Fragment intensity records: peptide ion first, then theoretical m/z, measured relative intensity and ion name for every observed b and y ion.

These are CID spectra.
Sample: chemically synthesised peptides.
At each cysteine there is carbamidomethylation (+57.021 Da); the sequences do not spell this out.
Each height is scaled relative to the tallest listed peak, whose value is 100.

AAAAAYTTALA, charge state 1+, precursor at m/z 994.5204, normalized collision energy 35
519.26;3.0% [b6]
620.30;3.0% [b7]
639.33;1.0% [y6]
721.35;8.0% [b8]
781.41;1.0% [y8]
792.39;37.0% [b9]
905.47;100.0% [b10]
923.48;3.0% [y10]

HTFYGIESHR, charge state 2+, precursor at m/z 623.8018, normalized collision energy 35
239.11;31.0% [b2]
312.18;3.0% [y2]
386.18;6.0% [b3]
399.21;19.0% [y3]
431.21;3.0% [y7^2]
468.22;2.0% [b8^2]
504.75;2.0% [y8^2]
528.25;15.0% [y4]
549.25;11.0% [b4]
555.27;27.0% [y9^2]
606.27;36.0% [b5]
641.34;6.0% [y5]
698.36;29.0% [y6]
719.35;6.0% [b6]
848.39;10.0% [b7]
861.42;44.0% [y7]
935.43;5.0% [b8]
1008.49;100.0% [y8]
1072.48;6.0% [b9]
1109.54;25.0% [y9]

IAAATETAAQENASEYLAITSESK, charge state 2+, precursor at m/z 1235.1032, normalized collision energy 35
428.25;2.0% [b5]
450.22;17.0% [y4]
551.27;100.0% [y5]
557.29;3.0% [b6]
658.34;7.0% [b7]
664.35;46.0% [y6]
729.38;17.0% [b8]
735.39;69.0% [y7]
800.41;21.0% [b9]
848.47;51.0% [y8]
870.92;1.0% [y16^2]
906.44;1.0% [y17^2]
928.47;20.0% [b10]
956.96;3.0% [y18^2]
1011.54;76.0% [y9]
1021.48;4.0% [y19^2]
1057.52;31.0% [b11]
1107.52;8.0% [y21^2]
1140.58;43.0% [y10]
1143.04;10.0% [y22^2]
1171.56;23.0% [b12]
1178.56;2.0% [y23^2]
1227.61;30.0% [y11]
1242.60;6.0% [b13]
1298.65;43.0% [y12]
1329.63;13.0% [b14]
1412.69;75.0% [y13]
1458.67;27.0% [b15]
1541.73;81.0% [y14]
1621.73;23.0% [b16]
1669.79;52.0% [y15]
1734.82;33.0% [b17]
1740.83;63.0% [y16]
1805.86;33.0% [b18]
1811.87;24.0% [y17]
1912.91;23.0% [y18]
1918.94;51.0% [b19]

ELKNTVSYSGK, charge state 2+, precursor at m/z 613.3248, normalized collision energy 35
492.26;80.0% [y9^2]
541.26;60.0% [y5]
548.80;100.0% [y10^2]
640.33;20.0% [y6]
741.38;40.0% [y7]
855.42;100.0% [y8]

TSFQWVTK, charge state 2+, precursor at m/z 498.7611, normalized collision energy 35
147.11;3.5% [y1]
189.09;30.6% [b2]
248.16;16.5% [y2]
336.16;2.4% [b3]
347.23;8.2% [y3]
404.72;54.1% [y6^2]
448.24;9.4% [y7^2]
464.21;11.8% [b4]
533.31;27.1% [y4]
650.29;4.7% [b5]
661.37;35.3% [y5]
749.36;10.6% [b6]
808.44;100.0% [y6]
850.41;5.9% [b7]
895.47;7.1% [y7]

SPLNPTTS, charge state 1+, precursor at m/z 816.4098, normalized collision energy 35
298.18;7.0% [b3]
308.15;2.0% [y3]
405.20;62.0% [y4]
412.22;100.0% [b4]
509.27;8.0% [b5]
519.24;39.0% [y5]
610.32;30.0% [b6]
632.33;7.0% [y6]
711.37;85.0% [b7]
729.38;8.0% [y7]

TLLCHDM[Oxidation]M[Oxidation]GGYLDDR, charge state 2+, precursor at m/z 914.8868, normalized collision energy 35
290.15;55.6% [y2]
405.17;22.2% [y3]
518.26;22.2% [y4]
625.31;22.2% [b5]
671.26;33.3% [y11^2]
738.34;11.1% [y6]
740.34;66.7% [b6]
751.28;77.8% [y12^2]
795.36;33.3% [y7]
807.82;100.0% [y13^2]
864.36;11.1% [y14^2]
887.38;22.2% [b7]
942.40;11.1% [y8]
1034.41;11.1% [b8]
1089.43;55.6% [y9]
1204.46;44.4% [y10]
1311.52;11.1% [b11]
1341.52;33.3% [y11]
1424.60;11.1% [b12]
1539.63;66.7% [b13]
1654.65;33.3% [b14]

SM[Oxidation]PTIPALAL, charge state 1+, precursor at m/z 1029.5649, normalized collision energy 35
484.31;100.0% [y5]
546.26;11.0% [b5]
597.40;6.0% [y6]
714.35;6.0% [b7]
795.50;48.0% [y8]
827.43;51.0% [b8]
898.47;57.0% [b9]

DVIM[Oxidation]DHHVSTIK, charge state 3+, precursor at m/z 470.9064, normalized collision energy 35
215.10;12.0% [b2]
328.19;1.0% [b3]
342.71;3.0% [y6^2]
411.24;7.0% [y7^2]
432.69;13.0% [b7^2]
448.28;3.0% [y4]
525.74;1.0% [b9^2]
542.27;26.0% [y9^2]
547.34;1.0% [y5]
576.26;2.0% [b10^2]
590.25;13.0% [b5]
598.81;100.0% [y10^2]
632.80;3.0% [b11^2]